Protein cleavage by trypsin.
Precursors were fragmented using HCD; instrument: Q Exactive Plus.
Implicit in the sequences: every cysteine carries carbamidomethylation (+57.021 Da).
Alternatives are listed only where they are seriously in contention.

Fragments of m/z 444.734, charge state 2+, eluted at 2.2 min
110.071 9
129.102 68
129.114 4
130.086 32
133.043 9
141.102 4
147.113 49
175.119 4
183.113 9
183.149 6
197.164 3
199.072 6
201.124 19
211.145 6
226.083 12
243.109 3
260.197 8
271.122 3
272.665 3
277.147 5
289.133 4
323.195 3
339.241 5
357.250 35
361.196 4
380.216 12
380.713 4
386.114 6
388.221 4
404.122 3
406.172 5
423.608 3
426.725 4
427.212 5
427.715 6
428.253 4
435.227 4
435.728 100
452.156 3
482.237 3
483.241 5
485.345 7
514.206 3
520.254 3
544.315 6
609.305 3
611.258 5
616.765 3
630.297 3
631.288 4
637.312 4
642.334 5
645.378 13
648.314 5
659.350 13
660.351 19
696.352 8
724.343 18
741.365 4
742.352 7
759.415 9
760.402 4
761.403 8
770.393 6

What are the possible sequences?
1. ENCKPLK, probability 99%

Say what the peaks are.
y1-H2O: 129.102
y1-NH3: 130.086
Imm-C(cam): 133.043
y1: 147.113
internal PL-CO: 183.149
internal PL: 211.145
b2-H2O: 226.083
y2: 260.197
internal CK: 289.133
y5^2+: 323.195
y3-H2O: 339.241
y3: 357.250
y6^2+: 380.216
b3-H2O: 386.114
b3: 404.122
precursor-H2O^2+: 435.728
y4: 485.345
b4-H2O: 514.206
b5-H2O: 611.258
y5: 645.378
b6-H2O: 724.343
b6: 742.352
y6: 759.415

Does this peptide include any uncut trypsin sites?
It has none.

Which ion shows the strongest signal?
What appears at m/z 435.728 is precursor-H2O^2+, namely the whole peptide after loss of water.